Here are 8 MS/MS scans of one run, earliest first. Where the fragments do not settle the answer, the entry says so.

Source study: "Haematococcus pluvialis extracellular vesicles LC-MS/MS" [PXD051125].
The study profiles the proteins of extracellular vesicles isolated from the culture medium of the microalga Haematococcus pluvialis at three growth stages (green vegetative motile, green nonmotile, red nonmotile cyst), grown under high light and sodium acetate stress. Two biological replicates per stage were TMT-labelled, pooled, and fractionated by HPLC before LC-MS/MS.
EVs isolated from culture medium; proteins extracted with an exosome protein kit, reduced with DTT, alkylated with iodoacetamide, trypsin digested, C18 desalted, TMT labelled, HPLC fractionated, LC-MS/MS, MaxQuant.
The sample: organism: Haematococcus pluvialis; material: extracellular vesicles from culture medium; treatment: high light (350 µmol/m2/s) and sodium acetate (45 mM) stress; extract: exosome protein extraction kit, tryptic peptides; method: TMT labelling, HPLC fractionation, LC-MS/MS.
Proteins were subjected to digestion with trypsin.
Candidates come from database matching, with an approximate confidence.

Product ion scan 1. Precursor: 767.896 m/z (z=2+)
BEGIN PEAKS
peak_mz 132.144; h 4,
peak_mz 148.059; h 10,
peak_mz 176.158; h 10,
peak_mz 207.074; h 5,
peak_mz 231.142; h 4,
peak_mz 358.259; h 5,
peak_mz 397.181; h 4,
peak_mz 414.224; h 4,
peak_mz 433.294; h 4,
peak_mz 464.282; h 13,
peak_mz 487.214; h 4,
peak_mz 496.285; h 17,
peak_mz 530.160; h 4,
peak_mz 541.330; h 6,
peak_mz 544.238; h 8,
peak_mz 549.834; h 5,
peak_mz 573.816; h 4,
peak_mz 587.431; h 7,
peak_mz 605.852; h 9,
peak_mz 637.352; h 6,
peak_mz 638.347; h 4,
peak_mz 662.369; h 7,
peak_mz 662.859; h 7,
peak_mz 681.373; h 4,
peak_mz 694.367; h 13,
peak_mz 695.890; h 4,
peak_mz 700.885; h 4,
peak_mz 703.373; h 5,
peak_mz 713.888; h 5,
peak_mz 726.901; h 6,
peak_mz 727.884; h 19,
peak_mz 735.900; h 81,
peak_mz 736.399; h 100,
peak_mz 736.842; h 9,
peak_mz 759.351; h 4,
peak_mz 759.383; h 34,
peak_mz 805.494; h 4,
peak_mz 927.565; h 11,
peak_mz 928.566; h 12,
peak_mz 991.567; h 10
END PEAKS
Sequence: [TMT6plex]-K[TMT6plex]M[Oxidation]AADGPQNE (75%)
Fragment ions:
BEGIN PEAKS
peak_mz 132.144; h 4; annotation ?,
peak_mz 148.059; h 10; annotation y1,
peak_mz 176.158; h 10; annotation ?,
peak_mz 207.074; h 5; annotation ?,
peak_mz 231.142; h 4; annotation ?,
peak_mz 358.259; h 5; annotation ?,
peak_mz 397.181; h 4; annotation internal GPQN,
peak_mz 414.224; h 4; annotation ?,
peak_mz 433.294; h 4; annotation ?,
peak_mz 464.282; h 13; annotation ?,
peak_mz 487.214; h 4; annotation y4,
peak_mz 496.285; h 17; annotation b5^2+,
peak_mz 530.160; h 4; annotation ?,
peak_mz 541.330; h 6; annotation ?,
peak_mz 544.238; h 8; annotation y5,
peak_mz 549.834; h 5; annotation ?,
peak_mz 573.816; h 4; annotation ?,
peak_mz 587.431; h 7; annotation b1,
peak_mz 605.852; h 9; annotation ?,
peak_mz 637.352; h 6; annotation b8^2+,
peak_mz 638.347; h 4; annotation ?,
peak_mz 662.369; h 7; annotation ?,
peak_mz 662.859; h 7; annotation ?,
peak_mz 681.373; h 4; annotation ?,
peak_mz 694.367; h 13; annotation b9^2+,
peak_mz 695.890; h 4; annotation ?,
peak_mz 700.885; h 4; annotation ?,
peak_mz 703.373; h 5; annotation ?,
peak_mz 713.888; h 5; annotation ?,
peak_mz 726.901; h 6; annotation ?,
peak_mz 727.884; h 19; annotation ?,
peak_mz 735.900; h 81; annotation parent-CH4SO^2+,
peak_mz 736.399; h 100; annotation parent-CH4SO^2+ iso1,
peak_mz 736.842; h 9; annotation ?,
peak_mz 759.351; h 4; annotation ?,
peak_mz 759.383; h 34; annotation parent-NH3^2+,
peak_mz 805.494; h 4; annotation b3,
peak_mz 927.565; h 11; annotation b5-CH4SO,
peak_mz 928.566; h 12; annotation b5-CH4SO iso1,
peak_mz 991.567; h 10; annotation b5
END PEAKS

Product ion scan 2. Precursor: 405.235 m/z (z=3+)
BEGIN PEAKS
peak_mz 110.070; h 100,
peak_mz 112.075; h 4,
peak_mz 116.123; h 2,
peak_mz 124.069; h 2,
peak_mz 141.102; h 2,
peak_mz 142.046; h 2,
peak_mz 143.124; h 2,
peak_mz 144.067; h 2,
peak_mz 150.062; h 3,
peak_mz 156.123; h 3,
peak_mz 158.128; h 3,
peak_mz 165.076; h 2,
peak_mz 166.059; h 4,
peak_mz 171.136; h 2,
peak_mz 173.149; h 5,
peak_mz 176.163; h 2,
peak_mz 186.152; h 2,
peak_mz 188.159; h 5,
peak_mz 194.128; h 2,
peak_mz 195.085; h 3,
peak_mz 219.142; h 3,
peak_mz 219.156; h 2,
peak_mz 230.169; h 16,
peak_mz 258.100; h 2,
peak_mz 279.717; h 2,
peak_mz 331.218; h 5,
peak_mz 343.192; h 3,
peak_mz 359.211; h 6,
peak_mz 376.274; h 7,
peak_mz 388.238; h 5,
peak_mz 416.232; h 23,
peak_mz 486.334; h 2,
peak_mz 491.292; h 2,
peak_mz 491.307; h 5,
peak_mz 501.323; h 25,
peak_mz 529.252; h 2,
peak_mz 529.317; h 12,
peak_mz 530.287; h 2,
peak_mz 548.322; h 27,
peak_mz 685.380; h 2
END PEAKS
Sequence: [TMT6plex]-EGLHGDK[TMT6plex] (90%)
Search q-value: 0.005
Fragment ions:
BEGIN PEAKS
peak_mz 110.070; h 100; annotation imm. H,
peak_mz 112.075; h 4; annotation ?,
peak_mz 116.123; h 2; annotation ?,
peak_mz 124.069; h 2; annotation ?,
peak_mz 141.102; h 2; annotation ?,
peak_mz 142.046; h 2; annotation ?,
peak_mz 143.124; h 2; annotation ?,
peak_mz 144.067; h 2; annotation ?,
peak_mz 150.062; h 3; annotation ?,
peak_mz 156.123; h 3; annotation ?,
peak_mz 158.128; h 3; annotation ?,
peak_mz 165.076; h 2; annotation ?,
peak_mz 166.059; h 4; annotation ?,
peak_mz 171.136; h 2; annotation ?,
peak_mz 173.149; h 5; annotation ?,
peak_mz 176.163; h 2; annotation ?,
peak_mz 186.152; h 2; annotation ?,
peak_mz 188.159; h 5; annotation ?,
peak_mz 194.128; h 2; annotation ?,
peak_mz 195.085; h 3; annotation internal HG,
peak_mz 219.142; h 3; annotation ?,
peak_mz 219.156; h 2; annotation ?,
peak_mz 230.169; h 16; annotation whole tag,
peak_mz 258.100; h 2; annotation ?,
peak_mz 279.717; h 2; annotation ?,
peak_mz 331.218; h 5; annotation a1,
peak_mz 343.192; h 3; annotation y4^2+,
peak_mz 359.211; h 6; annotation b1,
peak_mz 376.274; h 7; annotation y1,
peak_mz 388.238; h 5; annotation a2,
peak_mz 416.232; h 23; annotation b2,
peak_mz 486.334; h 2; annotation ?,
peak_mz 491.292; h 2; annotation ?,
peak_mz 491.307; h 5; annotation ?,
peak_mz 501.323; h 25; annotation a3,
peak_mz 529.252; h 2; annotation ?,
peak_mz 529.317; h 12; annotation b3,
peak_mz 530.287; h 2; annotation ?,
peak_mz 548.322; h 27; annotation y3,
peak_mz 685.380; h 2; annotation y4
END PEAKS

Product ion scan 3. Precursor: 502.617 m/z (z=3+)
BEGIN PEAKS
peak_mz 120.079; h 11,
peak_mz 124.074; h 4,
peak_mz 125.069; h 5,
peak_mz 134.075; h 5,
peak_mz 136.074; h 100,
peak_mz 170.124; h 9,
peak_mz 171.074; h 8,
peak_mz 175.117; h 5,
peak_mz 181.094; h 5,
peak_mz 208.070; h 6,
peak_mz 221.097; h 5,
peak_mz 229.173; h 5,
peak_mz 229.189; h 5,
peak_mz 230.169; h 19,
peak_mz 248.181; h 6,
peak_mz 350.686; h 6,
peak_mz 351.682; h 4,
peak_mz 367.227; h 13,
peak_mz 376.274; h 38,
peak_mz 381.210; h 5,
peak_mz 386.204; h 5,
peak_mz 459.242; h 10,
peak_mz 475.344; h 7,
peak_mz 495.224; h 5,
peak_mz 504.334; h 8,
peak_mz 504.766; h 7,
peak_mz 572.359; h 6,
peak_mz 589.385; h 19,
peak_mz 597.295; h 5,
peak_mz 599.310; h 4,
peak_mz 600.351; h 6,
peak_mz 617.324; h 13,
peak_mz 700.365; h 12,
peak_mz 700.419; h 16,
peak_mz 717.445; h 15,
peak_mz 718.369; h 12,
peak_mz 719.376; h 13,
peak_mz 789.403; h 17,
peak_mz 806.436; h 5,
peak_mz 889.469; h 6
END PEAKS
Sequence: [TMT6plex]-HYSTAQNVK[TMT6plex] (95%)
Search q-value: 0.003
Fragment ions:
BEGIN PEAKS
peak_mz 120.079; h 11; annotation ?,
peak_mz 124.074; h 4; annotation ?,
peak_mz 125.069; h 5; annotation ?,
peak_mz 134.075; h 5; annotation ?,
peak_mz 136.074; h 100; annotation imm. Y,
peak_mz 170.124; h 9; annotation ?,
peak_mz 171.074; h 8; annotation ?,
peak_mz 175.117; h 5; annotation ?,
peak_mz 181.094; h 5; annotation ?,
peak_mz 208.070; h 6; annotation ?,
peak_mz 221.097; h 5; annotation ?,
peak_mz 229.173; h 5; annotation ?,
peak_mz 229.189; h 5; annotation ?,
peak_mz 230.169; h 19; annotation whole tag,
peak_mz 248.181; h 6; annotation ?,
peak_mz 350.686; h 6; annotation b4-H2O^2+,
peak_mz 351.682; h 4; annotation ?,
peak_mz 367.227; h 13; annotation b1,
peak_mz 376.274; h 38; annotation y1,
peak_mz 381.210; h 5; annotation ?,
peak_mz 386.204; h 5; annotation b5-H2O^2+,
peak_mz 459.242; h 10; annotation b6^2+,
peak_mz 475.344; h 7; annotation y2,
peak_mz 495.224; h 5; annotation ?,
peak_mz 504.334; h 8; annotation ?,
peak_mz 504.766; h 7; annotation ?,
peak_mz 572.359; h 6; annotation y3-NH3,
peak_mz 589.385; h 19; annotation y3,
peak_mz 597.295; h 5; annotation ?,
peak_mz 599.310; h 4; annotation b3-H2O,
peak_mz 600.351; h 6; annotation ?,
peak_mz 617.324; h 13; annotation b3,
peak_mz 700.365; h 12; annotation b4-H2O,
peak_mz 700.419; h 16; annotation y4-NH3,
peak_mz 717.445; h 15; annotation y4,
peak_mz 718.369; h 12; annotation b4,
peak_mz 719.376; h 13; annotation ?,
peak_mz 789.403; h 17; annotation b5,
peak_mz 806.436; h 5; annotation ?,
peak_mz 889.469; h 6; annotation ?
END PEAKS

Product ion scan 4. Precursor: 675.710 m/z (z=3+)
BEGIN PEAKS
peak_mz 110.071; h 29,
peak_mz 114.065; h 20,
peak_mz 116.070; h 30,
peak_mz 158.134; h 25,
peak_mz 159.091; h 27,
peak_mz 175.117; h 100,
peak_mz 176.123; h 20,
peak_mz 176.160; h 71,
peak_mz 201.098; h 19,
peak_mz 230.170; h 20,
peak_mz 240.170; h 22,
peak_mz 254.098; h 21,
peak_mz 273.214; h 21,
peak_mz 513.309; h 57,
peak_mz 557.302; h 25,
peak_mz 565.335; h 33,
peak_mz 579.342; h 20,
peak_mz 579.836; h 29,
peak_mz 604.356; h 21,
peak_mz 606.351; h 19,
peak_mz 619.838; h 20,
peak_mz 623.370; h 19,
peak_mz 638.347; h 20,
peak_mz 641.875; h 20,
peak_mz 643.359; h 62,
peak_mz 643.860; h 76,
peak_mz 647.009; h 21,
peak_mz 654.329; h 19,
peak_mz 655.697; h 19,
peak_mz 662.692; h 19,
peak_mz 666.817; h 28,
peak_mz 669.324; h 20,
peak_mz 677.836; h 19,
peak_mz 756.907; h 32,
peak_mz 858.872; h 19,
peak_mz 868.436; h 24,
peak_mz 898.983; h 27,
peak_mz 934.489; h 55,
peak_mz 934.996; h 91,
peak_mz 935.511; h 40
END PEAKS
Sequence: [TMT6plex]-AGQEGAGK[TMT6plex]PEEPGLAR (25%)
Fragment ions:
BEGIN PEAKS
peak_mz 110.071; h 29; annotation ?,
peak_mz 114.065; h 20; annotation ?,
peak_mz 116.070; h 30; annotation ?,
peak_mz 158.134; h 25; annotation ?,
peak_mz 159.091; h 27; annotation ?,
peak_mz 175.117; h 100; annotation y1,
peak_mz 176.123; h 20; annotation ?,
peak_mz 176.160; h 71; annotation ?,
peak_mz 201.098; h 19; annotation ?,
peak_mz 230.170; h 20; annotation whole tag,
peak_mz 240.170; h 22; annotation ?,
peak_mz 254.098; h 21; annotation ?,
peak_mz 273.214; h 21; annotation a1,
peak_mz 513.309; h 57; annotation y5,
peak_mz 557.302; h 25; annotation ?,
peak_mz 565.335; h 33; annotation ?,
peak_mz 579.342; h 20; annotation b8^2+,
peak_mz 579.836; h 29; annotation ?,
peak_mz 604.356; h 21; annotation y9-H2O^2+,
peak_mz 606.351; h 19; annotation ?,
peak_mz 619.838; h 20; annotation ?,
peak_mz 623.370; h 19; annotation ?,
peak_mz 638.347; h 20; annotation ?,
peak_mz 641.875; h 20; annotation y10^2+,
peak_mz 643.359; h 62; annotation ?,
peak_mz 643.860; h 76; annotation ?,
peak_mz 647.009; h 21; annotation ?,
peak_mz 654.329; h 19; annotation b5-H2O,
peak_mz 655.697; h 19; annotation ?,
peak_mz 662.692; h 19; annotation ?,
peak_mz 666.817; h 28; annotation ?,
peak_mz 669.324; h 20; annotation ?,
peak_mz 677.836; h 19; annotation ?,
peak_mz 756.907; h 32; annotation b11^2+,
peak_mz 858.872; h 19; annotation ?,
peak_mz 868.436; h 24; annotation y8,
peak_mz 898.983; h 27; annotation ?,
peak_mz 934.489; h 55; annotation ?,
peak_mz 934.996; h 91; annotation ?,
peak_mz 935.511; h 40; annotation ?
END PEAKS

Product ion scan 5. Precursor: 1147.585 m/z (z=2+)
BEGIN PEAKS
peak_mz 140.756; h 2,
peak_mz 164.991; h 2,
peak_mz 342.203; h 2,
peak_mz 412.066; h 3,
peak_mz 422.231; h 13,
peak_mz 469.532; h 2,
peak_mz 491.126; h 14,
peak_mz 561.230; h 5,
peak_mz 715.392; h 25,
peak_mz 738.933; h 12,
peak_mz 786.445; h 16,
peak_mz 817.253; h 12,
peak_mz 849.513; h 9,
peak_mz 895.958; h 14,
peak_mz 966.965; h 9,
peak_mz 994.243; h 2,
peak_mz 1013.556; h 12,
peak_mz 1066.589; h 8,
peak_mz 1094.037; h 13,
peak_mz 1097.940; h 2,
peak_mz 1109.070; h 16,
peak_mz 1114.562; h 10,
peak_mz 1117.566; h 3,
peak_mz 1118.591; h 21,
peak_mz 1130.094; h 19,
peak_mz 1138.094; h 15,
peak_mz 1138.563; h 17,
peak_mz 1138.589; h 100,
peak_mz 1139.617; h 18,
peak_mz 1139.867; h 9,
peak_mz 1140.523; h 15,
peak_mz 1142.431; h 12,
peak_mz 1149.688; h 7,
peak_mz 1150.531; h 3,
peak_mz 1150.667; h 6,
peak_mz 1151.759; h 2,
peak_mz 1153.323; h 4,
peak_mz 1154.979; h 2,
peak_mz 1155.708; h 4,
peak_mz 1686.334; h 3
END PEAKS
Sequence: not identified

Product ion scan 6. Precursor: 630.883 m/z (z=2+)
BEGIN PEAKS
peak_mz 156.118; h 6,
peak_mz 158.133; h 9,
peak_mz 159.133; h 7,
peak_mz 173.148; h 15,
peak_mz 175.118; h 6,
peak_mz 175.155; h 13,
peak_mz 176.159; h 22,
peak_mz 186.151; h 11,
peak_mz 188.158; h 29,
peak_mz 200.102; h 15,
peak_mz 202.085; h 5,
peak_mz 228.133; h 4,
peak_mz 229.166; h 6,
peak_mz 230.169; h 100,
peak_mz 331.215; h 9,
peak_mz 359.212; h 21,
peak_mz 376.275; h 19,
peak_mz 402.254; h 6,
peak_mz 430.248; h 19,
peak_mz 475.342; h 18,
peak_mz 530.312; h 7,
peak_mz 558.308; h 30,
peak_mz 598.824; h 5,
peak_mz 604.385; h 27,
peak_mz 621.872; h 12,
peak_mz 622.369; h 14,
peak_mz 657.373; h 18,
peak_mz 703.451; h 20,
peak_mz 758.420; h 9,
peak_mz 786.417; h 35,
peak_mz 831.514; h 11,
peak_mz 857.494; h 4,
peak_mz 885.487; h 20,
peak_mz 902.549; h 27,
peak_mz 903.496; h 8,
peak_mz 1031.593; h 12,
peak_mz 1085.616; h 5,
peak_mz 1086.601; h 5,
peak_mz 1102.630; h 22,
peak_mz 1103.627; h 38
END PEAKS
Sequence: [TMT6plex]-EAQVEVK[TMT6plex] (90%)
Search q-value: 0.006
Fragment ions:
BEGIN PEAKS
peak_mz 156.118; h 6; annotation ?,
peak_mz 158.133; h 9; annotation ?,
peak_mz 159.133; h 7; annotation ?,
peak_mz 173.148; h 15; annotation ?,
peak_mz 175.118; h 6; annotation ?,
peak_mz 175.155; h 13; annotation ?,
peak_mz 176.159; h 22; annotation ?,
peak_mz 186.151; h 11; annotation ?,
peak_mz 188.158; h 29; annotation ?,
peak_mz 200.102; h 15; annotation internal AQ,
peak_mz 202.085; h 5; annotation ?,
peak_mz 228.133; h 4; annotation internal QV,
peak_mz 229.166; h 6; annotation ?,
peak_mz 230.169; h 100; annotation whole tag,
peak_mz 331.215; h 9; annotation a1,
peak_mz 359.212; h 21; annotation b1,
peak_mz 376.275; h 19; annotation y1,
peak_mz 402.254; h 6; annotation a2,
peak_mz 430.248; h 19; annotation b2,
peak_mz 475.342; h 18; annotation y2,
peak_mz 530.312; h 7; annotation a3,
peak_mz 558.308; h 30; annotation b3,
peak_mz 598.824; h 5; annotation ?,
peak_mz 604.385; h 27; annotation y3,
peak_mz 621.872; h 12; annotation parent-H2O^2+,
peak_mz 622.369; h 14; annotation parent-NH3^2+,
peak_mz 657.373; h 18; annotation b4,
peak_mz 703.451; h 20; annotation y4,
peak_mz 758.420; h 9; annotation a5,
peak_mz 786.417; h 35; annotation b5,
peak_mz 831.514; h 11; annotation y5,
peak_mz 857.494; h 4; annotation a6,
peak_mz 885.487; h 20; annotation b6,
peak_mz 902.549; h 27; annotation y6,
peak_mz 903.496; h 8; annotation ?,
peak_mz 1031.593; h 12; annotation ?,
peak_mz 1085.616; h 5; annotation ?,
peak_mz 1086.601; h 5; annotation ?,
peak_mz 1102.630; h 22; annotation ?,
peak_mz 1103.627; h 38; annotation ?
END PEAKS

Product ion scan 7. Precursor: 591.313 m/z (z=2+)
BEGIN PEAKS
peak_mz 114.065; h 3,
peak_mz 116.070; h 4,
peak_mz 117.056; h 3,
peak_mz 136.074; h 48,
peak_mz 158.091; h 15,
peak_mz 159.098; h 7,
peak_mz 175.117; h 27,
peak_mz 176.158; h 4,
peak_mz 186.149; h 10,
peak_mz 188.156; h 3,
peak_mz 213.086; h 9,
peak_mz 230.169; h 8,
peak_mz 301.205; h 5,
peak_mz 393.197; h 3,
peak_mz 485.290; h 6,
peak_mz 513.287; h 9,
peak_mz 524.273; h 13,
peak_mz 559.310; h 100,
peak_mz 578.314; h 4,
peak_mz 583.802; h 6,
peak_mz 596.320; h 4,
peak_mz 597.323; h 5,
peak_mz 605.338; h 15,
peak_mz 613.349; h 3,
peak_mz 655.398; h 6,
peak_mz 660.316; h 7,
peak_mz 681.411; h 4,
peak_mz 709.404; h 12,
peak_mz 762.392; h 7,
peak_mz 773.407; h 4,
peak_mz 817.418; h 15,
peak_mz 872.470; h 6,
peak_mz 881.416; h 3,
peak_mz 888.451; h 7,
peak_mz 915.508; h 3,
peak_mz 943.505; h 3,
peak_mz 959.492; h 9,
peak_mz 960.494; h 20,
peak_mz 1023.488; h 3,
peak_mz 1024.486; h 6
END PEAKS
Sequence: [TMT6plex]-APDM[Oxidation]LYAR (70%)
Fragment ions:
BEGIN PEAKS
peak_mz 114.065; h 3; annotation ?,
peak_mz 116.070; h 4; annotation ?,
peak_mz 117.056; h 3; annotation ?,
peak_mz 136.074; h 48; annotation imm. Y,
peak_mz 158.091; h 15; annotation y1-NH3,
peak_mz 159.098; h 7; annotation ?,
peak_mz 175.117; h 27; annotation y1,
peak_mz 176.158; h 4; annotation ?,
peak_mz 186.149; h 10; annotation ?,
peak_mz 188.156; h 3; annotation ?,
peak_mz 213.086; h 9; annotation ?,
peak_mz 230.169; h 8; annotation whole tag,
peak_mz 301.205; h 5; annotation b1,
peak_mz 393.197; h 3; annotation ?,
peak_mz 485.290; h 6; annotation a3,
peak_mz 513.287; h 9; annotation b3,
peak_mz 524.273; h 13; annotation ?,
peak_mz 559.310; h 100; annotation parent-CH4SO^2+,
peak_mz 578.314; h 4; annotation ?,
peak_mz 583.802; h 6; annotation ?,
peak_mz 596.320; h 4; annotation b4-CH4SO,
peak_mz 597.323; h 5; annotation ?,
peak_mz 605.338; h 15; annotation y5-CH4SO,
peak_mz 613.349; h 3; annotation ?,
peak_mz 655.398; h 6; annotation ?,
peak_mz 660.316; h 7; annotation b4,
peak_mz 681.411; h 4; annotation ?,
peak_mz 709.404; h 12; annotation b5-CH4SO,
peak_mz 762.392; h 7; annotation ?,
peak_mz 773.407; h 4; annotation b5,
peak_mz 817.418; h 15; annotation y7-CH4SO,
peak_mz 872.470; h 6; annotation b6-CH4SO,
peak_mz 881.416; h 3; annotation y7,
peak_mz 888.451; h 7; annotation ?,
peak_mz 915.508; h 3; annotation ?,
peak_mz 943.505; h 3; annotation b7-CH4SO,
peak_mz 959.492; h 9; annotation ?,
peak_mz 960.494; h 20; annotation ?,
peak_mz 1023.488; h 3; annotation ?,
peak_mz 1024.486; h 6; annotation ?
END PEAKS

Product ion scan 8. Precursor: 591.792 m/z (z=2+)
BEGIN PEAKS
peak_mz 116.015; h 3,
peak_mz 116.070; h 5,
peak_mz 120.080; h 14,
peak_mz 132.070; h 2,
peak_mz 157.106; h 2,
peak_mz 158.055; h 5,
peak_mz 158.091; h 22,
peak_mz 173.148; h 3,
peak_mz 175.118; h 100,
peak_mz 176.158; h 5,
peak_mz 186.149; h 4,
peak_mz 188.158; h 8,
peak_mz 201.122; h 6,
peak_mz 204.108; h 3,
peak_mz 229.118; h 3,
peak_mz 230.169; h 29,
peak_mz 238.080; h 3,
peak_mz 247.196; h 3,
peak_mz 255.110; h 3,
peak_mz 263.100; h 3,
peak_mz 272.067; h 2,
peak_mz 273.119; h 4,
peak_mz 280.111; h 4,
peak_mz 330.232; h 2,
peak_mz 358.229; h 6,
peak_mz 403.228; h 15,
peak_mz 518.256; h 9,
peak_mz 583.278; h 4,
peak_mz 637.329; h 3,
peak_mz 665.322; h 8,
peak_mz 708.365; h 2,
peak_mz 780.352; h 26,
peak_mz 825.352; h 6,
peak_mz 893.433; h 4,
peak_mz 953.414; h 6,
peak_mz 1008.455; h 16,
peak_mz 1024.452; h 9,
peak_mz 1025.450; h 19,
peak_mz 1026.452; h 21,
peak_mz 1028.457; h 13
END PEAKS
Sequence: [TMT6plex]-QC[Carbamidomethyl]FDLDR (75%)
Fragment ions:
BEGIN PEAKS
peak_mz 116.015; h 3; annotation ?,
peak_mz 116.070; h 5; annotation ?,
peak_mz 120.080; h 14; annotation imm. F,
peak_mz 132.070; h 2; annotation ?,
peak_mz 157.106; h 2; annotation y1-H2O,
peak_mz 158.055; h 5; annotation ?,
peak_mz 158.091; h 22; annotation y1-NH3,
peak_mz 173.148; h 3; annotation ?,
peak_mz 175.118; h 100; annotation y1,
peak_mz 176.158; h 5; annotation ?,
peak_mz 186.149; h 4; annotation ?,
peak_mz 188.158; h 8; annotation ?,
peak_mz 201.122; h 6; annotation internal DL-CO,
peak_mz 204.108; h 3; annotation ?,
peak_mz 229.118; h 3; annotation internal DL,
peak_mz 230.169; h 29; annotation whole tag,
peak_mz 238.080; h 3; annotation ?,
peak_mz 247.196; h 3; annotation ?,
peak_mz 255.110; h 3; annotation ?,
peak_mz 263.100; h 3; annotation internal FD,
peak_mz 272.067; h 2; annotation ?,
peak_mz 273.119; h 4; annotation y2-NH3,
peak_mz 280.111; h 4; annotation ?,
peak_mz 330.232; h 2; annotation a1,
peak_mz 358.229; h 6; annotation b1,
peak_mz 403.228; h 15; annotation y3,
peak_mz 518.256; h 9; annotation b2,
peak_mz 583.278; h 4; annotation parent-NH3^2+,
peak_mz 637.329; h 3; annotation a3,
peak_mz 665.322; h 8; annotation b3,
peak_mz 708.365; h 2; annotation ?,
peak_mz 780.352; h 26; annotation b4,
peak_mz 825.352; h 6; annotation y6,
peak_mz 893.433; h 4; annotation b5,
peak_mz 953.414; h 6; annotation ?,
peak_mz 1008.455; h 16; annotation b6,
peak_mz 1024.452; h 9; annotation ?,
peak_mz 1025.450; h 19; annotation ?,
peak_mz 1026.452; h 21; annotation ?,
peak_mz 1028.457; h 13; annotation ?
END PEAKS